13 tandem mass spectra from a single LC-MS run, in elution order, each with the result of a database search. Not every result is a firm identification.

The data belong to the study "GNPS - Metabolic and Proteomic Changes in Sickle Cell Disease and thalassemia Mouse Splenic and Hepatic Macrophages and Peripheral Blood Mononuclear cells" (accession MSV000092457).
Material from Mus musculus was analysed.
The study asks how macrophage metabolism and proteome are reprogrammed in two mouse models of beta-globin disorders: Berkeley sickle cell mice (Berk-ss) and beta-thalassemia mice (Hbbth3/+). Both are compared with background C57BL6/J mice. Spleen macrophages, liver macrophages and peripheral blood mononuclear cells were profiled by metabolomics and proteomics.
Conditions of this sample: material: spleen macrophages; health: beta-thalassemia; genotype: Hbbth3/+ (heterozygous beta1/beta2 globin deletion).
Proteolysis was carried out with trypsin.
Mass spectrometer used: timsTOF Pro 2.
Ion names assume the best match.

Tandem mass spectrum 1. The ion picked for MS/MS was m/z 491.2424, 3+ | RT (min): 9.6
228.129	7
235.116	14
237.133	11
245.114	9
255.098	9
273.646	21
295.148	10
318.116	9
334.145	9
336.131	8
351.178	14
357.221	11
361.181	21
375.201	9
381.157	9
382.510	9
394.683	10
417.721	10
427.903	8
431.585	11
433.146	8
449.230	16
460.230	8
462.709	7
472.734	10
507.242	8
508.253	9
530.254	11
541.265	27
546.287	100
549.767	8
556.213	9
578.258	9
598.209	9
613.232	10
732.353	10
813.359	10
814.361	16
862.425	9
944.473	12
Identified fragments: y_3 (449.23), y_4 (546.29), y_4^2 (273.65), b_7 (813.36), y_2-NH3 (295.15), y_8-CH4SO (944.47), internal-NVH (351.18)
Interpretation: LNVHM(+15.99)DSIPHHR 0.90
Chemical formula: C62H98N22O18S
Cleavages seen: 3 of 11

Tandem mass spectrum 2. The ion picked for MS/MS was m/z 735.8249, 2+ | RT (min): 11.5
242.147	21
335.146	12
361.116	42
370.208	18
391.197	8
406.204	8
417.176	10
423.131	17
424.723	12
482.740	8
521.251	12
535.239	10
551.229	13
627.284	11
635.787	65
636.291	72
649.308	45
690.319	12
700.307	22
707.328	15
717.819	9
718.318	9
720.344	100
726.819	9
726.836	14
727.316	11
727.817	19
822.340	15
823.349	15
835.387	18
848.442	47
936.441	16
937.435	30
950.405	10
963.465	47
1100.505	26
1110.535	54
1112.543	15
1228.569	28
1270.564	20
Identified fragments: y_2 (335.15), y_4 (521.25), y_5 (649.31), y_6 (720.34), y_7 (848.44), y_7^2 (424.72), y_8 (963.47), y_9 (1110.54), y_10 (1270.56), y_10^2 (635.79), y_11^2 (700.31), b_3 (361.12), b_7 (822.34), b_8 (950.41), parent-H2O^2 (726.82), parent-NH3^2 (727.32), internal-FDK (391.20), internal-C(+57.02)FD (423.13), internal-C(+57.02)FDK (551.23), b_7 isotope (823.35)
Interpretation: AEC(+57.02)FDKAQSVC(+57.02)R 0.99
Chemical formula: C59H95N19O21S2
Cleavages seen: 9 of 11
Looks chimeric with: LQQYTQATESSGR [z=2] - b_3 (370.21), y_4 (406.20), y_6 (636.29), y_7 (707.33), y_8 (835.39), y_9 (936.44)

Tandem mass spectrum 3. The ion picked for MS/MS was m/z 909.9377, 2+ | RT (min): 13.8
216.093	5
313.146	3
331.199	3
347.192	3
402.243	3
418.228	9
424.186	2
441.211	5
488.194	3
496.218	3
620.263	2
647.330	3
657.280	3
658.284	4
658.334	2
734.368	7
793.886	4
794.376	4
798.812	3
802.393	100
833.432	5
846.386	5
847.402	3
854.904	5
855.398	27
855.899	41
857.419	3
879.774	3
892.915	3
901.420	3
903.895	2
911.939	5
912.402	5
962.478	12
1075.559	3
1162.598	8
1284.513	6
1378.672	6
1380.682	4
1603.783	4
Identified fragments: y_3 (331.20), y_4 (418.23), y_6 (647.33), y_7 (734.37), y_8 (833.43), y_9 (962.48), y_10 (1075.56), y_11 (1162.60), y_13 (1378.67), y_15 (1603.78), y_15^2 (802.39), b_3 (313.15), b_4 (441.21), b_6 (657.28), y_15-NH3^2 (793.89), y_16-H2O^2 (857.42), b_4-NH3 (424.19), parent-NH3^2 (901.42)
Interpretation: SQPQSESIEVSQTSPSK 0.99
Chemical formula: C74H123N21O32
Cleavages seen: 11 of 16

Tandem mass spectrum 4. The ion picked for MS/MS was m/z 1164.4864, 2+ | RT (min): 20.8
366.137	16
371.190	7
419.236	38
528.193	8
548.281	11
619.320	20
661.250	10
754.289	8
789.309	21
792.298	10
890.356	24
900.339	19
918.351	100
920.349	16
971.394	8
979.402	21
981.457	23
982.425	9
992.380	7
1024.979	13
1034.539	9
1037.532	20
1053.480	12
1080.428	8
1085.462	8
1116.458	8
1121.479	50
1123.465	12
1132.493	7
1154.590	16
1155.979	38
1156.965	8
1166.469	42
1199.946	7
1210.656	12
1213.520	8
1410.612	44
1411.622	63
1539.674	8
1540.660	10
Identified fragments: y_3 (419.24), y_4 (548.28), y_5 (619.32), y_8 (981.46), y_12 (1410.61), y_13 (1539.67), b_5 (661.25), b_6 (789.31), b_7 (918.35), b_9 (1116.46), y_15-NH3^2 (890.36), b_7-H2O (900.34), parent-NH3^2 (1155.98), y_12 isotope (1411.62)
Interpretation: ELEC(+57.02)EQEPTC(+57.02)ASQM(+15.99)AEPFR 0.90
Chemical formula: C94H146N26O37S3
Cleavages seen: 8 of 18

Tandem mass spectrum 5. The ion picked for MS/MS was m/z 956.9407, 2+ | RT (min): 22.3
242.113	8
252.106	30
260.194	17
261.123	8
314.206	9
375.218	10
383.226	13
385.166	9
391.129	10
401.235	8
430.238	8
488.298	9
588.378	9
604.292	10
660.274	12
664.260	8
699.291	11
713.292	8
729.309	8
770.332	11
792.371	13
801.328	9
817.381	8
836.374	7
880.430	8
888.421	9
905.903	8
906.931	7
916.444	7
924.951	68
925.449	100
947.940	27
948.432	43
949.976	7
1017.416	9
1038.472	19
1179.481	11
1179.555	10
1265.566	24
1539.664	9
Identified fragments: y_2 (260.19), y_3 (375.22), y_4 (488.30), y_15^2 (888.42), b_2 (252.11), b_6 (660.27), b_10 (1179.48), b_12^2 (713.29), y_7-NH3 (880.43), parent-H2O^2 (947.94), parent-NH3^2 (948.43)
Interpretation: HNSGTYNNQYM(+15.99)VLDLK 0.90
Chemical formula: C82H125N23O28S
Cleavages seen: 7 of 15

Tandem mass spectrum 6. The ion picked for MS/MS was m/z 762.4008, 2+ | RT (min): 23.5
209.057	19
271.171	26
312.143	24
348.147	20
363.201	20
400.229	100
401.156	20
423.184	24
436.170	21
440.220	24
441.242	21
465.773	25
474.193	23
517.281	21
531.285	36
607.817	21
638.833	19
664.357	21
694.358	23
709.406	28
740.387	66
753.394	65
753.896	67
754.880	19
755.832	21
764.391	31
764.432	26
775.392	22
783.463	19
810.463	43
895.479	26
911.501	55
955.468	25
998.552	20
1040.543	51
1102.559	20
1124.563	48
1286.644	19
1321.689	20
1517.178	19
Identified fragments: y_4 (400.23), b_10 (1124.56), y_7-NH3 (709.41), y_8-NH3 (810.46), y_9-NH3 (911.50), y_10-NH3 (1040.54), parent-H2O^2 (753.39), parent-NH3^2 (753.90)
Interpretation: FTFAETTGLRPGAR 0.60

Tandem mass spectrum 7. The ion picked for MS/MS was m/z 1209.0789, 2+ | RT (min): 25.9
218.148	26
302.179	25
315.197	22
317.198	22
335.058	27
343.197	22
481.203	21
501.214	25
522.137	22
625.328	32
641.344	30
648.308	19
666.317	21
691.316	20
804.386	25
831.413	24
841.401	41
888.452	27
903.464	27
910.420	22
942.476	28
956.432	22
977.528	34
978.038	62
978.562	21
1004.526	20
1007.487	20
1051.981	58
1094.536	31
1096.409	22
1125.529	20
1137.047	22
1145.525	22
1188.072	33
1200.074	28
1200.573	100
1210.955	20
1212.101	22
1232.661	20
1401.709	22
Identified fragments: y_2 (218.15), y_3 (315.20), y_5 (625.33), y_7 (841.40), b_6 (666.32), b_18^2 (1051.98), b_6-H2O (648.31), parent-H2O^2 (1200.07), parent-NH3^2 (1200.57)
Interpretation: TEALNHHNTLVC(+57.02)SVTDFYPAK 0.90
Chemical formula: C106H161N29O34S
Cleavages seen: 5 of 20

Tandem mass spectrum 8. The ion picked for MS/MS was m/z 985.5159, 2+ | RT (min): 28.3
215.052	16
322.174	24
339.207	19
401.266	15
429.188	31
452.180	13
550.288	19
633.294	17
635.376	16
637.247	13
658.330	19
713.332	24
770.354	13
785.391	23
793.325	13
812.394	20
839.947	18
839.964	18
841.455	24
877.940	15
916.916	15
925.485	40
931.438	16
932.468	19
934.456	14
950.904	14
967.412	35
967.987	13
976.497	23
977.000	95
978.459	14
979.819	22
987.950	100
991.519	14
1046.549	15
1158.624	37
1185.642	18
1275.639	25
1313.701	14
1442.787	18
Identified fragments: y_8 (785.39), y_9 (932.47), y_11 (1158.62), y_14 (1442.79), y_16^2 (839.95), b_3 (429.19), b_6 (713.33), b_7 (812.39), b_8 (925.49), b_10 (1185.64), b_11 (1313.70), b_15^2 (841.46), parent-H2O^2 (976.50), parent-NH3^2 (977.00)
Interpretation: YQHVGQVLLFQAPEAGGR 0.99
Chemical formula: C89H136N26O25
Cleavages seen: 10 of 17

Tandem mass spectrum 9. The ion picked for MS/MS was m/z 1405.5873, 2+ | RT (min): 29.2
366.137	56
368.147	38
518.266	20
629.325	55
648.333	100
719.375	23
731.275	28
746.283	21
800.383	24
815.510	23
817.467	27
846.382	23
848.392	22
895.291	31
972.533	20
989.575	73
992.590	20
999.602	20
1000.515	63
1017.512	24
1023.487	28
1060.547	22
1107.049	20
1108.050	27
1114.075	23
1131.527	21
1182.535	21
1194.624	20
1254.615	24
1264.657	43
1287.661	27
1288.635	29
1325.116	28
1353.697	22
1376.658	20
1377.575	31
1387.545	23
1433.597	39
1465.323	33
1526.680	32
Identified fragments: y_5 (648.33), y_6 (719.38), y_12 (1433.60), b_7 (846.38), b_12 (1377.58)
Interpretation: EM(+15.99)LLEDVGSEEEPEEDDEAPFQEK 0.60

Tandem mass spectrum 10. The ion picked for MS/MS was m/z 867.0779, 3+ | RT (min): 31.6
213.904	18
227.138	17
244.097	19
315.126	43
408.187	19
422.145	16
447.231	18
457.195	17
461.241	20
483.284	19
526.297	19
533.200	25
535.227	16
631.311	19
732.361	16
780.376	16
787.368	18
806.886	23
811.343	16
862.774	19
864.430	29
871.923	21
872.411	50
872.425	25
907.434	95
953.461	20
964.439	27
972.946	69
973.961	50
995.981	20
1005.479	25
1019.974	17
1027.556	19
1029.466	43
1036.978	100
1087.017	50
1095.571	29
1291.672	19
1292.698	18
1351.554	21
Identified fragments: y_4 (447.23), y_16^2 (871.92), y_17^2 (907.43), y_18^2 (972.95), y_19^2 (1036.98), b_2 (244.10), b_3 (315.13), y_18-NH3^2 (964.44), y_16^2 isotope (872.43)
Interpretation: ENALVQMADASQAQLAM(+15.99)NHLSGQR 0.90
Chemical formula: C105H175N35O38S2
Cleavages seen: 7 of 23

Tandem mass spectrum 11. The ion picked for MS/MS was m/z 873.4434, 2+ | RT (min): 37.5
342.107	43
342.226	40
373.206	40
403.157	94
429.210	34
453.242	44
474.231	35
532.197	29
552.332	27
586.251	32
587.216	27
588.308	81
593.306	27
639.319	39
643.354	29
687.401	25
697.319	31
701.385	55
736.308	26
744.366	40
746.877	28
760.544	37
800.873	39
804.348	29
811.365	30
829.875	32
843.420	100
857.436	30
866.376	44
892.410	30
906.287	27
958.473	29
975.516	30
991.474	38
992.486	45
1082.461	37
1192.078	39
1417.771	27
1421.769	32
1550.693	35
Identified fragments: y_8 (843.42), b_3 (429.21), b_5 (643.35)
Interpretation: LEWLTLM(+15.99)PDAANLDK 0.60

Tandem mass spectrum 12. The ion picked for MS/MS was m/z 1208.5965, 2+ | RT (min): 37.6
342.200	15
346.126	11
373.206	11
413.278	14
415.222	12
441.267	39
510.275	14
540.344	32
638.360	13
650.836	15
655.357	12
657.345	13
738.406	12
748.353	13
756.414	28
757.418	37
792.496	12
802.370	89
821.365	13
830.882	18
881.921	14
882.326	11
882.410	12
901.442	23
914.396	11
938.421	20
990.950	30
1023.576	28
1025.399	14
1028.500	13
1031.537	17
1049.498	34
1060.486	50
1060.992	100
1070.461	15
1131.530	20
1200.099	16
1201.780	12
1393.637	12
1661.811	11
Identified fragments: y_7 (802.37), y_8 (901.44), y_10 (1131.53), y_12 (1393.64), y_15^2 (830.88), b_3 (342.20), b_4 (441.27), b_5 (540.34), b_6 (655.36), b_7 (756.41), b_10 (1023.58), b_7-H2O (738.41), a_4 (413.28), parent-NH3^2 (1200.10), internal-DTE (346.13), internal-VVDT (415.22)
Interpretation: ELVVVDTPGIFDTEVPDADTQR 0.90
Chemical formula: C105H166N26O39
Cleavages seen: 9 of 21

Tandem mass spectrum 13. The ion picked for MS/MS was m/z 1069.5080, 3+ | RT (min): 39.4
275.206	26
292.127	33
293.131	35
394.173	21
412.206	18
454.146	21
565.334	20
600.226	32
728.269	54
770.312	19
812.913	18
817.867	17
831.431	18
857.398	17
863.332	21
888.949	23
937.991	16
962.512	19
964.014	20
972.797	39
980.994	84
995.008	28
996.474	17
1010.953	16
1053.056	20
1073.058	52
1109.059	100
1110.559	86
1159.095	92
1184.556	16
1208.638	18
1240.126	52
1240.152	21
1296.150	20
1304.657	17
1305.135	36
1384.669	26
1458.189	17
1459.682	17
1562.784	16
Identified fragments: y_2 (275.21), y_18^2 (937.99), y_19^2 (995.01), y_21^2 (1109.06), y_23^2 (1240.13), y_24^2 (1304.66), y_25^2 (1384.67), y_26^2 (1458.19), b_3 (292.13), b_6 (728.27), y_24-NH3^2 (1296.15)
Interpretation: GYAFC(+57.02)EYVDINVTDQAIAGLNGM(+15.99)QLGDKK 0.90
Chemical formula: C139H216N36O47S2
Cleavages seen: 8 of 28